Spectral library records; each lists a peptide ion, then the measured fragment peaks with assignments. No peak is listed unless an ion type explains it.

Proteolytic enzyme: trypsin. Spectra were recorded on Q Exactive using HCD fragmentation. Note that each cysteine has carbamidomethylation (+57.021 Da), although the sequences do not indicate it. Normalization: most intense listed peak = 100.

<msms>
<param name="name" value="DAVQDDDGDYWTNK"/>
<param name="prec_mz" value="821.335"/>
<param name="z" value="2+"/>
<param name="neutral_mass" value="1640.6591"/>
<mz_array>129.102 136.076 147.113 159.077 187.071 228.134 244.092 244.129 258.144 261.156 286.139 362.204 548.282 711.346 883.396 998.419 1113.451 1228.475 1339.504 1340.511</mz_array>
<intensity_array>61 23 20 84 100 36 14 23 14 39 28 71 46 46 22 16 21 38 13 21</intensity_array>
<label>"y1-18" "Imm-Y" "y1" "a2" "b2" "VQ internal" "QD internal" "y2-17" "a3" "y2" "b3" "y3" "y4" "y5" "y7" "y8" "y9" "y10" "y11-17" "y11-17 isotope"</label>
</msms>
Confidence: almost certain, 99%